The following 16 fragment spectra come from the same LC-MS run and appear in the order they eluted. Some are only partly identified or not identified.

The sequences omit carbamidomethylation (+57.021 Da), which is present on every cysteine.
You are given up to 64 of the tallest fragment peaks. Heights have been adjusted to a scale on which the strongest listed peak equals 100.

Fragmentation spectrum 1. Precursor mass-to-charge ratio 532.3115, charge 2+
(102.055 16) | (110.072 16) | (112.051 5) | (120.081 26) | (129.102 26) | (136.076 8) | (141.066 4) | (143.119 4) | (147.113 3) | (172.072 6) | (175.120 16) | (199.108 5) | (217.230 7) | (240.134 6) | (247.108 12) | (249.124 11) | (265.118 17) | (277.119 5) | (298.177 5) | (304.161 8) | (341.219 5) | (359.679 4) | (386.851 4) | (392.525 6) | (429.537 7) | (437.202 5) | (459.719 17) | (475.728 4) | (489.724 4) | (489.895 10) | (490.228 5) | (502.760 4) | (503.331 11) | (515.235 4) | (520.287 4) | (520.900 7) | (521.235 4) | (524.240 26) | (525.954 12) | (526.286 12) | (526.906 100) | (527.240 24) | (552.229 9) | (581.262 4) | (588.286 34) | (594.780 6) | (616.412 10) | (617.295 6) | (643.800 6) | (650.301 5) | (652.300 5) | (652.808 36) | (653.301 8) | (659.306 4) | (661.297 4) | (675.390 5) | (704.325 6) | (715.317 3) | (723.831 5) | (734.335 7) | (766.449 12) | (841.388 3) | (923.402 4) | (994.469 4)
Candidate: TPVPEKAPPK - 0.90
Elemental formula: C49H82N12O14
Precursor mass error: +1.0 ppm
From protein: Myosin light chain kinase, smooth muscle (Mylk, Q6PDN3)
Position in protein: 953-962
Measured neutral mass: 1062.608 Da
Matched peaks: 102.055 (Imm-E), 129.102 (y(1)-H2O), 147.113 (y(1)), 199.108 (b(2)), 298.177 (b(3)), 341.219 (y(3)), 766.449 (y(7))

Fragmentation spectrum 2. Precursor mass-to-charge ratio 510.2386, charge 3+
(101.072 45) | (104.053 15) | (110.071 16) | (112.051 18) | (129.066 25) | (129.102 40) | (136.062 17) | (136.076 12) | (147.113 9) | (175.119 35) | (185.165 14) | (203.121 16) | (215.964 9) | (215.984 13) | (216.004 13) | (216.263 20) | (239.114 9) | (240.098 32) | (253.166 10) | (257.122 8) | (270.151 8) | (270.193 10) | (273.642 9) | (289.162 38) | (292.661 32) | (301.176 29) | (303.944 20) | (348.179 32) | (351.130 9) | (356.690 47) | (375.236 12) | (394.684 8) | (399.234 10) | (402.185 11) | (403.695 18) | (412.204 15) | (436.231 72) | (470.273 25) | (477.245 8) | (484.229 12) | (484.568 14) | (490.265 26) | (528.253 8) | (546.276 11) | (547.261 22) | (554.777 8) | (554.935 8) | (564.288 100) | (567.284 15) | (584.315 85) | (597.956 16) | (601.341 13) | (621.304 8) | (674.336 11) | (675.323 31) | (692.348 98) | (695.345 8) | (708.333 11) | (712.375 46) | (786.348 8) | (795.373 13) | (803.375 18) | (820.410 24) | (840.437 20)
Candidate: VLHHCSSSMDVTR - 0.90
Elemental formula: C61H101N21O21S2
Precursor mass error: +1.1 ppm
From protein: Dedicator of cytokinesis protein 8 (Dock8, Q8C147)
Position in protein: 1512-1524
Measured neutral mass: 1527.694 Da
Matched peaks: 104.053 (Imm-M), 110.071 (Imm-H), 175.119 (y(1)), 185.165 (a(2)), 375.236 (y(3)), 402.185 (b(7)-H2O++), 490.265 (y(4)), 621.304 (y(5)), 708.333 (y(6)), 795.373 (y(7))

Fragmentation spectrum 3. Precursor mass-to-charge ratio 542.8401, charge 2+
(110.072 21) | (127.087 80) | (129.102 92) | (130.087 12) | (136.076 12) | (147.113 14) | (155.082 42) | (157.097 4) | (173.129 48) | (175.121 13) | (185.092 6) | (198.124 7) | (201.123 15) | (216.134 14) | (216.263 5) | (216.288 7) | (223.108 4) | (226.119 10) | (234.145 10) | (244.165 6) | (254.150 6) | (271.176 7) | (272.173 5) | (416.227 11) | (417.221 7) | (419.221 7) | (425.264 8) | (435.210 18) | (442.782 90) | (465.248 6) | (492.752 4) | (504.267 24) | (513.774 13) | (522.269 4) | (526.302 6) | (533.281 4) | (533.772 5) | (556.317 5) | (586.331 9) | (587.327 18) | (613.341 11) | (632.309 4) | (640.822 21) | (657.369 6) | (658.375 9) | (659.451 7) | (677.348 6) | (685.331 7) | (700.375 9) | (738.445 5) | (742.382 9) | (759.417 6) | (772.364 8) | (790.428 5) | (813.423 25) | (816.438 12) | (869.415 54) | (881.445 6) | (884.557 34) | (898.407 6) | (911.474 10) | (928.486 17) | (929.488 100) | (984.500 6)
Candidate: TVPQKVTIAK - 0.90
Elemental formula: C49H89N13O14
Precursor mass error: +0.4 ppm
From protein: Density-regulated protein (Denr, Q9CQJ6)
Position in protein: 110-119
Measured neutral mass: 1083.666 Da
Matched peaks: 129.102 (y(1)-H2O), 130.087 (y(1)-NH3), 147.113 (y(1)), 173.129 (a(2)), 201.123 (b(2)), 425.264 (b(8)-H2O++), 442.782 (y(8)++), 659.451 (y(6)), 884.557 (y(8))
Probable second peptide in the scan: SKPSYFAER (2+), giving 175.121 (y(1)), 216.134 (b(2)), 522.269 (y(4)), 685.331 (y(5)), 772.364 (y(6)), 869.415 (y(7))

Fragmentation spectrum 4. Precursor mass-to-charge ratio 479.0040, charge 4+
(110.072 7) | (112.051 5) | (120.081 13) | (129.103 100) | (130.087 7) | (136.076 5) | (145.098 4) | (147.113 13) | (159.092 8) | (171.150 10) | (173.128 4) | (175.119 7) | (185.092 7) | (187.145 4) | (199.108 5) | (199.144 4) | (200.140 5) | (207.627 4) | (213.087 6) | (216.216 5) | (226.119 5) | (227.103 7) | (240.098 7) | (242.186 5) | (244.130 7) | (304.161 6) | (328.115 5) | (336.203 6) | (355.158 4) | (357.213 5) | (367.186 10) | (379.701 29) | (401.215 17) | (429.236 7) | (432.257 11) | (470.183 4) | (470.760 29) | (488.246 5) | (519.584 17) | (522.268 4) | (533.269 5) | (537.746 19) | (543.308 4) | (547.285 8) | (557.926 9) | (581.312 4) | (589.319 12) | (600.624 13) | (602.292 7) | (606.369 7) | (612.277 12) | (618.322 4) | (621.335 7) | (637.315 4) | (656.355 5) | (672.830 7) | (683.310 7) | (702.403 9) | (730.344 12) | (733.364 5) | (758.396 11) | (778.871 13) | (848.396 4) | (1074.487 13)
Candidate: LTENRKPFVPENSPER - 0.90
Elemental formula: C83H133N25O27
Precursor mass error: +3.5 ppm
From protein: Surfeit locus protein 1 (Surf1, P09925)
Position in protein: 215-230
Measured neutral mass: 1911.987 Da
Matched peaks: 120.081 (Imm-F), 175.119 (y(1)), 187.145 (a(2)), 304.161 (y(2)), 401.215 (y(3)), 488.246 (y(4)), 543.308 (b(9)++), 602.292 (y(5)), 656.355 (b(11)++)

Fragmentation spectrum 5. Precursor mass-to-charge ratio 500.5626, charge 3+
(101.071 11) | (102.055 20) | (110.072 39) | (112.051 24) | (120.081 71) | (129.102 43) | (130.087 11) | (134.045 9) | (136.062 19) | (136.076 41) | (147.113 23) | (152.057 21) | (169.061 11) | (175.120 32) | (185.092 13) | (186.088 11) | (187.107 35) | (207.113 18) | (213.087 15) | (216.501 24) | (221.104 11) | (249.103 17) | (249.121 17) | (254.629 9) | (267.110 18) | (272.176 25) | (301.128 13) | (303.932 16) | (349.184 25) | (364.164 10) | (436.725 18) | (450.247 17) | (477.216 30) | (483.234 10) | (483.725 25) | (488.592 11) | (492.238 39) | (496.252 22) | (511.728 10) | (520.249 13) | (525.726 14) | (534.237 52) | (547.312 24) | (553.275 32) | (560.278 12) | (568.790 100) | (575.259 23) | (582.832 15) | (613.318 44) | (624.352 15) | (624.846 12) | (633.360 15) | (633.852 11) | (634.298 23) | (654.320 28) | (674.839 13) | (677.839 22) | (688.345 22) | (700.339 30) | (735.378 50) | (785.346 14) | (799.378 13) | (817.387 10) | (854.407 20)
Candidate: GQYHTMQTGFSSR - 0.99
Elemental formula: C63H94N20O21S
Precursor mass error: +2.4 ppm
From protein: Plakophilin-3 (Pkp3, Q9QY23)
Position in protein: 82-94
Measured neutral mass: 1498.666 Da
Matched peaks: 101.071 (Imm-Q), 110.072 (Imm-H), 120.081 (Imm-F), 136.076 (Imm-Y), 169.061 (b(2)-NH3), 175.120 (y(1)), 186.088 (b(2)), 349.184 (y(3)), 496.252 (y(4)), 553.275 (y(5)), 654.320 (y(6))

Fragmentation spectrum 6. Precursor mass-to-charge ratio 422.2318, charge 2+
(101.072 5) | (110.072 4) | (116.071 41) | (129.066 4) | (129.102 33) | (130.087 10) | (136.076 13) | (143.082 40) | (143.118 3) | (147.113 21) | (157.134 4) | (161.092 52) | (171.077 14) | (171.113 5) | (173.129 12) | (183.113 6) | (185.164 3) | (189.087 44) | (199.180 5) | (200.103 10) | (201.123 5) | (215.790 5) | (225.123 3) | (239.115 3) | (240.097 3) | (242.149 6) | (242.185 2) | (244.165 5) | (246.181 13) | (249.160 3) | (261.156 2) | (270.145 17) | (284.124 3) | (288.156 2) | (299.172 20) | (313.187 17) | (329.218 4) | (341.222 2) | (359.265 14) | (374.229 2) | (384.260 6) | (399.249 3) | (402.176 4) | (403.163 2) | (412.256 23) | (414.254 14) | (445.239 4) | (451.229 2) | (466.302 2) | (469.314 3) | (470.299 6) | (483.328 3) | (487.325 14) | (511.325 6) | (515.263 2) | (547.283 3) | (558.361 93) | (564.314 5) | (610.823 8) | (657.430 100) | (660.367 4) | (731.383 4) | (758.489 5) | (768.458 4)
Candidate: QLDKPDK - 0.75
Measured neutral mass: 842.449 Da
Matched peaks: 101.072 (a(1)), 129.102 (y(1)-H2O), 130.087 (y(1)-NH3), 147.113 (y(1)), 225.123 (b(2)-NH3), 242.149 (b(2)), 564.314 (b(5)-H2O)

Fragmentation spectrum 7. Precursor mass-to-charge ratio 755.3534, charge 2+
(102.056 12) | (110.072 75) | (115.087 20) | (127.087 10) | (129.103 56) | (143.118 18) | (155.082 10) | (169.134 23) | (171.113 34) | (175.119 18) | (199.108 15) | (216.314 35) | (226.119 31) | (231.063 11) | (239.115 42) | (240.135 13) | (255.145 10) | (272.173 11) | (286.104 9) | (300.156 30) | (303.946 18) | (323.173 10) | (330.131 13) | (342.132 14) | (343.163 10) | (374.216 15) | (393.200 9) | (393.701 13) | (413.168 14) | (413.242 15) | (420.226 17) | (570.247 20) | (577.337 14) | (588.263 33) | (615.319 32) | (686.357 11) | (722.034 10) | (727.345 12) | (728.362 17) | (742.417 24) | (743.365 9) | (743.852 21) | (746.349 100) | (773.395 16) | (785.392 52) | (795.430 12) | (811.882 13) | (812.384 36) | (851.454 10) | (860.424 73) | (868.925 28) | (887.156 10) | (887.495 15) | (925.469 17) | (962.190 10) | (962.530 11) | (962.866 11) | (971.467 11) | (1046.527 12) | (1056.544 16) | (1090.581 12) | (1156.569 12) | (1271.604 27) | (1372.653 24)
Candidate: HTDTEMTGYVVTR - 0.90
Elemental formula: C63H100N18O23S
Precursor mass error: -0.5 ppm
From protein: Mitogen-activated protein kinase 13 (Mapk13, Q9Z1B7)
Position in protein: 174-186
Measured neutral mass: 1508.692 Da
Matched peaks: 102.056 (Imm-E), 110.072 (Imm-H), 175.119 (y(1)), 239.115 (b(2)), 746.349 (p-H2O++), 795.430 (y(7)), 1156.569 (y(10)), 1271.604 (y(11)), 1372.653 (y(12))
Probable second peptide in the scan: VAELILHGQEEEKPAQDQAR (3+), giving 171.113 (b(2)), 300.156 (b(3)), 374.216 (y(3)), 413.242 (b(4)), 785.392 (y(7))

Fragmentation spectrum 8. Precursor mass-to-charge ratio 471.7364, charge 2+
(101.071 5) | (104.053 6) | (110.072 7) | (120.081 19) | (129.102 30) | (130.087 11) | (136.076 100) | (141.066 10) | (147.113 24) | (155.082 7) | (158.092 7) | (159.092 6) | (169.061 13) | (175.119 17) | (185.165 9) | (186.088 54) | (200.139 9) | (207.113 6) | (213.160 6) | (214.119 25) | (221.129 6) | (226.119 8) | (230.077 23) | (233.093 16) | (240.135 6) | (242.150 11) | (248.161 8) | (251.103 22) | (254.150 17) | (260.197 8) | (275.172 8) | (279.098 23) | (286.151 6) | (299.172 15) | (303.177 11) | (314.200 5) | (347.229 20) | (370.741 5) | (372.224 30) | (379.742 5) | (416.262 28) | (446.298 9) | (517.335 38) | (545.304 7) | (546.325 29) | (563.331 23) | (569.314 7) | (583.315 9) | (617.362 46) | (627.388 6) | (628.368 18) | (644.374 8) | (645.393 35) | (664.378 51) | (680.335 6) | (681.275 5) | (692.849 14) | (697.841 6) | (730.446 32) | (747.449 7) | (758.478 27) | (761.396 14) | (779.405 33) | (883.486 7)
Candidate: YDTFIQR - 0.99
Elemental formula: C43H63N11O13
Precursor mass error: -2.6 ppm
From protein: Calmodulin-like protein 4 (Calml4, Q91WQ9)
Position in protein: 139-145
Measured neutral mass: 941.458 Da
Matched peaks: 101.071 (Imm-Q), 120.081 (Imm-F), 136.076 (Imm-Y), 158.092 (y(1)-NH3), 175.119 (y(1)), 251.103 (a(2)), 279.098 (b(2)), 286.151 (y(2)-NH3), 303.177 (y(2)), 416.262 (y(3)), 563.331 (y(4)), 664.378 (y(5)), 761.396 (y(6)-H2O), 779.405 (y(6))

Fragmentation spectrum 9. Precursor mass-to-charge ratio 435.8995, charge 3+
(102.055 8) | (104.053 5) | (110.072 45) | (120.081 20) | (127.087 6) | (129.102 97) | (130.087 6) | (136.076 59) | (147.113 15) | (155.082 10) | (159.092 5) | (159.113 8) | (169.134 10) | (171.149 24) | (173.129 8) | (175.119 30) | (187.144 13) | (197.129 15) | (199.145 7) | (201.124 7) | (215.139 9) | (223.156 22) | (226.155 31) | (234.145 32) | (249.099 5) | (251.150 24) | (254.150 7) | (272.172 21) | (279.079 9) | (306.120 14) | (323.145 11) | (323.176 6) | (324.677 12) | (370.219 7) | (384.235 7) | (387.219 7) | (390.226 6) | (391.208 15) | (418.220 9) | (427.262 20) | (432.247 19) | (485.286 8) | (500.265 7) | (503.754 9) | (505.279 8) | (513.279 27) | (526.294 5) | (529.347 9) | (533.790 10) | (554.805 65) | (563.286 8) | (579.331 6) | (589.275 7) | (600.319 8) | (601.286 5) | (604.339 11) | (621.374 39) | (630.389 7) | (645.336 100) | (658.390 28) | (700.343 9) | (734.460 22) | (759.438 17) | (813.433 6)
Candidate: LSVTNMEDLKR - 0.90
Elemental formula: C54H96N16O19S
Precursor mass error: +0.6 ppm
From protein: Diacylglycerol lipase-beta (Daglb, Q91WC9)
Position in protein: 500-510
Measured neutral mass: 1304.677 Da
Matched peaks: 102.055 (Imm-E), 104.053 (Imm-M), 173.129 (a(2)), 175.119 (y(1)), 201.124 (b(2)), 503.754 (y(8)++)
Probable second peptide in the scan: LRNEYGPVLHMPTSK (4+), giving 147.113 (y(1)), 234.145 (y(2)), 384.235 (b(3)), 432.247 (y(4)), 513.279 (b(4)), 563.286 (y(5)), 700.343 (y(6)), 813.433 (y(7))

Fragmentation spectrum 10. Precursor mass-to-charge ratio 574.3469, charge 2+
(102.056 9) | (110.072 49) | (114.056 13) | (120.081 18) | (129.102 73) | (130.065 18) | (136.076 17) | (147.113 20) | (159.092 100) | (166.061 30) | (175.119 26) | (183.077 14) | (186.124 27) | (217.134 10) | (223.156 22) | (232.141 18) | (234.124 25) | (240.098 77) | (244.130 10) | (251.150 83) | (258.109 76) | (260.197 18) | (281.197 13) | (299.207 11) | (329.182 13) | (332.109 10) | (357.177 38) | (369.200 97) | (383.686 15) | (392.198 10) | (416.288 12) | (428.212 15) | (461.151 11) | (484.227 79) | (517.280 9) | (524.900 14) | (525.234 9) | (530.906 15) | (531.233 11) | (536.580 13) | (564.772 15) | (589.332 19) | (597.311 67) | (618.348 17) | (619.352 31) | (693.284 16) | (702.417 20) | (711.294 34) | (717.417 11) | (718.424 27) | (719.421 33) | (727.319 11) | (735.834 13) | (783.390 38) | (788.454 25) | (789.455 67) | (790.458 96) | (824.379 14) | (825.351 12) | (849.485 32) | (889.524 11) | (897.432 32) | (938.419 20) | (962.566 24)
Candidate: GKLFILTEAR - 0.90
Elemental formula: C53H90N14O14
Precursor mass error: +2.7 ppm
From protein: Isoleucine--tRNA ligase, cytoplasmic (Iars1, Q8BU30)
Position in protein: 253-262
Measured neutral mass: 1146.679 Da
Matched peaks: 102.056 (Imm-E), 120.081 (Imm-F), 175.119 (y(1)), 186.124 (b(2)), 281.197 (b(3)-H2O), 299.207 (b(3)), 589.332 (y(5)), 702.417 (y(6)), 849.485 (y(7)), 962.566 (y(8))
Probable second peptide in the scan: LHTDDELNWLDHGR (3+), giving 232.141 (y(2)), 251.150 (b(2)), 369.200 (y(3)), 484.227 (y(4)), 597.311 (y(5)), 711.294 (b(6)), 783.390 (y(6)), 824.379 (b(7)), 897.432 (y(7)), 938.419 (b(8))

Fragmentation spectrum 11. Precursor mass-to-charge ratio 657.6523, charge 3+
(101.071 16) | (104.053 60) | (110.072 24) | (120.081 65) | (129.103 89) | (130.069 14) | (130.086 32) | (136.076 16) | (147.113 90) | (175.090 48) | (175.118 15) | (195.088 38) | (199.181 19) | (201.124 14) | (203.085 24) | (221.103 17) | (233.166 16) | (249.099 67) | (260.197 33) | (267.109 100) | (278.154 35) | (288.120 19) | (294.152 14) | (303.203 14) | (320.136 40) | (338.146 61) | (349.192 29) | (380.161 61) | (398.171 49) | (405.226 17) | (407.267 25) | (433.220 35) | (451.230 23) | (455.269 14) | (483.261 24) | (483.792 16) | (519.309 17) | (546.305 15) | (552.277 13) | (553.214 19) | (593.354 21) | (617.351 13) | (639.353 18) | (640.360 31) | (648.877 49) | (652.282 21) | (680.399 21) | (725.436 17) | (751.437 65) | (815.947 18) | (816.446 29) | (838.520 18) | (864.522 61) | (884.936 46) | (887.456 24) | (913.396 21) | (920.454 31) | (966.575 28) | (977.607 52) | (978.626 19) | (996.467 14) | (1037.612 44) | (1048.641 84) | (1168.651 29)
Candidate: MASSDLLEKTDLDSGGFGK - 0.90
Elemental formula: C83H135N21O32S
Precursor mass error: +2.4 ppm
From protein: Receptor-interacting serine/threonine-protein kinase 1 (Ripk1, Q60855)
Position in protein: 12-30
Measured neutral mass: 1969.935 Da
Matched peaks: 104.053 (Imm-M), 120.081 (Imm-F), 129.103 (y(1)-H2O), 130.086 (y(1)-NH3), 147.113 (y(1)), 175.090 (a(2)), 203.085 (b(2)), 552.277 (y(6)), 884.936 (y(17)++), 920.454 (y(18)++), 996.467 (y(10))
Probable second peptide in the scan: EHALLAYTLGVK (2+), giving 267.109 (b(2)), 303.203 (y(3)), 338.146 (b(3)), 451.230 (b(4)), 680.399 (y(6)), 751.437 (y(7)), 864.522 (y(8)), 977.607 (y(9)), 1048.641 (y(10))

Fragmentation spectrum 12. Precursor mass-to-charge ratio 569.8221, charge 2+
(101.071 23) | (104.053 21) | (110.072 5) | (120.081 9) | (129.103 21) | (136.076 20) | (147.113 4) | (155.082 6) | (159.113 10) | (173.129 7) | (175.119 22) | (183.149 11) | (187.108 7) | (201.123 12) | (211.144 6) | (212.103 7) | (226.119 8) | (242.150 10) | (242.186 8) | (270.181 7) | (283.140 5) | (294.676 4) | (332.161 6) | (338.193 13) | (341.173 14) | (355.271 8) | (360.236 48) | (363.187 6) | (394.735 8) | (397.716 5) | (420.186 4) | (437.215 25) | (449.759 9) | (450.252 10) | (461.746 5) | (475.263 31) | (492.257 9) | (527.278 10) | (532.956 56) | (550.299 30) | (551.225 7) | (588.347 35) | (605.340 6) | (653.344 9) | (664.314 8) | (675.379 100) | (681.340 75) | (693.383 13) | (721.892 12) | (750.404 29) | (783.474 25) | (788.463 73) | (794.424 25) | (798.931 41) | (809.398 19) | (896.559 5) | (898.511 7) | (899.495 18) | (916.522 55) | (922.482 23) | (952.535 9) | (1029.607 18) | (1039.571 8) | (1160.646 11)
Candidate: VSYLTLVTDK - 0.90
Elemental formula: C52H87N11O17
Precursor mass error: +1.3 ppm
From protein: Autophagy protein 5 (Atg5, Q99J83)
Position in protein: 42-51
Measured neutral mass: 1137.630 Da
Matched peaks: 129.103 (y(1)-H2O), 136.076 (Imm-Y), 147.113 (y(1)), 159.113 (a(2)), 187.108 (b(2)), 332.161 (b(3)-H2O), 363.187 (y(3)), 952.535 (y(8)), 1039.571 (y(9))

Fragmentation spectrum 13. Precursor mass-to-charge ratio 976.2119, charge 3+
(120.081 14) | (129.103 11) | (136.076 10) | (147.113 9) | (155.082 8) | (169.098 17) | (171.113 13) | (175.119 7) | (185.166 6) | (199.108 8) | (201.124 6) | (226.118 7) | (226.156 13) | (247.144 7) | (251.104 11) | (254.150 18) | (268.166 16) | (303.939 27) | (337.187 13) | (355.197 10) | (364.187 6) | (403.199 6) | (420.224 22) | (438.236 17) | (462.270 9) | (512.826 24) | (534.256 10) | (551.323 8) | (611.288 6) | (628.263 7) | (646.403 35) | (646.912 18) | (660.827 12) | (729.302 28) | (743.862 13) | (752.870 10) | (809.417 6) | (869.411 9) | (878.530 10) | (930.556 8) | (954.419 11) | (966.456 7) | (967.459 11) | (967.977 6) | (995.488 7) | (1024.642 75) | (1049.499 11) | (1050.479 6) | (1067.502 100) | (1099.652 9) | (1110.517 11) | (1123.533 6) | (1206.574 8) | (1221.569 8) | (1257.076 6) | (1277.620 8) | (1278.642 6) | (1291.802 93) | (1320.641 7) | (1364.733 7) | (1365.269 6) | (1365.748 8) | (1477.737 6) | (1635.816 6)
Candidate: TPPCCLPQIPGVTTLPAVPPSKLELLK - 0.90
Elemental formula: C133H224N32O37S2
Precursor mass error: +2.3 ppm
From protein: Eukaryotic translation initiation factor 4E-binding protein 3 (Eif4ebp3, Q80VV3)
Position in protein: 56-82
Measured neutral mass: 2925.614 Da
Matched peaks: 129.103 (y(1)-H2O), 147.113 (y(1)), 155.082 (internal-PG), 169.098 (internal-PA), 171.113 (a(2)), 199.108 (b(2)), 201.124 (internal-VT), 226.118 (internal-PQ), 254.150 (internal-PGV), 268.166 (a(3)), 355.197 (internal-PGVT), 462.270 (internal-PAVPP), 512.826 (y(9)++), 628.263 (internal-PPCCL), 646.403 (y(12)++), 729.302 (b(6)), 930.556 (y(18)++), 954.419 (b(8)), 1024.642 (y(9)), 1049.499 (b(9)-H2O), 1050.479 (b(9)-NH3), 1067.502 (b(9)), 1099.652 (y(21)++), 1221.569 (b(11)), 1291.802 (y(12)), 1320.641 (b(12)), 1635.816 (b(15))

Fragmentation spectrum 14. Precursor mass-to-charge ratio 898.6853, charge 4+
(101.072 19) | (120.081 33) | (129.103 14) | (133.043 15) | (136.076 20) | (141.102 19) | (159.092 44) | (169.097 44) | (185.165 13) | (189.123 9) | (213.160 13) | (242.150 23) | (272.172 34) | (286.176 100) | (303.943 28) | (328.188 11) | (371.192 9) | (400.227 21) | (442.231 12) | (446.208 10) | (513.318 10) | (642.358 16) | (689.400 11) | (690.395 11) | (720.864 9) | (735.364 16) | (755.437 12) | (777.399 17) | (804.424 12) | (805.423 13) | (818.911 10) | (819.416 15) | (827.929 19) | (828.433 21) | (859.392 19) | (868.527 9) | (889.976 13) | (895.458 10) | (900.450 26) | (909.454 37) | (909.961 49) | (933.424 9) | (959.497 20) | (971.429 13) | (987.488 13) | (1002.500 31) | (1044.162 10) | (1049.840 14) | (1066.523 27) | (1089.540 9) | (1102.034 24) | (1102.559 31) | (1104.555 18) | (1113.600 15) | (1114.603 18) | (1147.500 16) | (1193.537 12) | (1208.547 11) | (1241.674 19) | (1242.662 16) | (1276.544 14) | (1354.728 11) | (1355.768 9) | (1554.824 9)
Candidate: IVACHFMKPQDLLTYWQALENSKEQDCPAV - 0.99
Elemental formula: C159H243N41O48S3
Precursor mass error: +3.5 ppm
From protein: Beta-1,3-galactosyltransferase 5 (B3galt5, Q9JI67)
Position in protein: 279-308
Measured neutral mass: 3590.712 Da
Matched peaks: 101.072 (Imm-Q), 120.081 (Imm-F), 133.043 (Imm-C(cam)), 136.076 (Imm-Y), 141.102 (internal-PA-CO), 159.092 (Imm-W), 169.097 (internal-PA), 185.165 (a(2)), 189.123 (y(2)), 213.160 (b(2)), 286.176 (y(3)), 442.231 (internal-QALE), 446.208 (y(4)), 720.864 (b(12)++), 777.399 (b(13)++), 818.911 (b(14)-H2O++), 819.416 (b(14)-NH3++), 827.929 (b(14)++), 828.433 (b(14)++ 13C), 859.392 (b(7)), 900.450 (b(15)-H2O++), 909.454 (b(15)++), 909.961 (b(15)++ 13C), 959.497 (a(8)), 987.488 (b(8)), 1002.500 (b(16)++), 1066.523 (b(17)++), 1102.034 (b(18)++), 1147.500 (y(10)), 1276.544 (y(11))

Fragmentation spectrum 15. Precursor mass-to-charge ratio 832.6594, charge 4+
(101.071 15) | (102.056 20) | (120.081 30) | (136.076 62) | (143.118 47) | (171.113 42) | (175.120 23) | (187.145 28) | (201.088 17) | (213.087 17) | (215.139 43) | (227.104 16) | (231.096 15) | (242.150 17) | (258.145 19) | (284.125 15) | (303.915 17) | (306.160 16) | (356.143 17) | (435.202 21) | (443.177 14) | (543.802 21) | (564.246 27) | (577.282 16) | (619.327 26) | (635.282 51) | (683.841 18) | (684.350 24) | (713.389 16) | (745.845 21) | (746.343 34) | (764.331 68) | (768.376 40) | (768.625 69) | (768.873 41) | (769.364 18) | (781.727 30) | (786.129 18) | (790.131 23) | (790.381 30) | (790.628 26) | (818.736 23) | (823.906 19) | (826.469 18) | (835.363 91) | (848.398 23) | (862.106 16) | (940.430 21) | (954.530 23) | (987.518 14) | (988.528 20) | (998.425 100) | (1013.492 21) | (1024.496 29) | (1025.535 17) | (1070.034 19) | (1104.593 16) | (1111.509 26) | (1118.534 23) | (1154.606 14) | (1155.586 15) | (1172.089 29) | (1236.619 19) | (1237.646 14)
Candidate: AVSPEEMLQGFLNNNSHLDKDCGELILQR - 0.90
Elemental formula: C141H227N41O48S2
Precursor mass error: +1.8 ppm
From protein: Serine hydrolase-like protein (Serhl, Q9EPB5)
Position in protein: 164-192
Measured neutral mass: 3326.608 Da
Matched peaks: 101.071 (Imm-Q), 102.056 (Imm-E), 120.081 (Imm-F), 143.118 (a(2)), 171.113 (b(2)), 175.120 (y(1)), 258.145 (b(3)), 768.376 (y(26)++++), 768.625 (y(26)++++ 13C), 768.873 (y(26)++++ 13C2), 781.727 (y(20)+++), 790.131 (y(27)++++), 790.381 (y(27)++++ 13C), 790.628 (y(27)++++ 13C2), 862.106 (y(22)+++), 988.528 (y(8)), 1013.492 (y(17)++), 1024.496 (b(10)-H2O), 1070.034 (y(18)++), 1172.089 (y(20)++)

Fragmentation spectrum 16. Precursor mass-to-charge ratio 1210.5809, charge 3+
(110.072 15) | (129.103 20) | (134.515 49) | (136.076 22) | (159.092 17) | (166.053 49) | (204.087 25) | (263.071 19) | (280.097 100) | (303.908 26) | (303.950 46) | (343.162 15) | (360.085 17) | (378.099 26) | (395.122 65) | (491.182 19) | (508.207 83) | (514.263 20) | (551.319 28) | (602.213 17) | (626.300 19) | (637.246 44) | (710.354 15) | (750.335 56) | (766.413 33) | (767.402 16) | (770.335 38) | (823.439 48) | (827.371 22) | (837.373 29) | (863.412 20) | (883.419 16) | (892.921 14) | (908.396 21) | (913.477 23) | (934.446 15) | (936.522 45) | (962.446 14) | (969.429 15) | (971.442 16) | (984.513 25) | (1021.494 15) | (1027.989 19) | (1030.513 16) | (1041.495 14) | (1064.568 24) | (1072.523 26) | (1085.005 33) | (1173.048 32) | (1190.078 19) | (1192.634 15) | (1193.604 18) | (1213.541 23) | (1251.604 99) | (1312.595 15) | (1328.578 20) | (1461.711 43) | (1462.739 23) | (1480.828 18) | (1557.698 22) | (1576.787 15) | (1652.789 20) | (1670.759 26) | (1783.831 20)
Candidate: NGKDVAVSYYHFDLMNSINPLPGTWEEYLEK - 0.60
Measured neutral mass: 3628.721 Da
Matched peaks: 110.072 (Imm-H), 129.103 (y(1)-H2O), 136.076 (Imm-Y), 159.092 (Imm-W), 514.263 (b(5)), 626.300 (y(10)++), 962.446 (b(17)-H2O++), 971.442 (b(17)++), 1027.989 (b(18)++), 1085.005 (b(19)++), 1190.078 (b(21)++), 1251.604 (y(10)), 1461.711 (y(12))

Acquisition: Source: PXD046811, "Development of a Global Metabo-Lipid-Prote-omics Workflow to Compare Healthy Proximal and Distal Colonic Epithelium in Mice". Sample origin: Mus musculus. The sample: genotype: wild type; health: healthy. The protein sample was treated with trypsin for digestion. The fragmentation method was HCD, and the measurements were made on Q Exactive HF-X.